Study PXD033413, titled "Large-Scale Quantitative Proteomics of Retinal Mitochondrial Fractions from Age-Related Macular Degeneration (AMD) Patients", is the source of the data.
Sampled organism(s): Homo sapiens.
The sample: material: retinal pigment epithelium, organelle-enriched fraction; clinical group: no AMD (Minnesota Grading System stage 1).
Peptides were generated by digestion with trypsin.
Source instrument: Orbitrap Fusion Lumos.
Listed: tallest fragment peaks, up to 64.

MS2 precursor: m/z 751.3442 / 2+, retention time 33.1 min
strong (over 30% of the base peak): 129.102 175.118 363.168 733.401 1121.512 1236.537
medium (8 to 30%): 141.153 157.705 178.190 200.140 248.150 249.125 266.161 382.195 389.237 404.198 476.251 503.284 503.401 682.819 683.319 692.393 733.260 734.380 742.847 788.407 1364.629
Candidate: HKDSMDELFSHR (confidence 90%)
Modified residues: none
Chemical formula: C63H96N20O21S
Error: -2.7 ppm
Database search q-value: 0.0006
From protein: Microtubule-actin cross-linking factor 1, isoforms 6/7 (MACF1, O94854)
Protein's organism: Homo sapiens
Stretches of unproven order: S4-D6, E7-H11
Fragment annotation:
- y1, 175.118
- b2-18, 248.150
- b2, 266.161
- y11(2+), 682.819
- y11(2+) M+1, 683.319
- y6, 788.407
- y9, 1121.512
- y10, 1236.537
- y11, 1364.629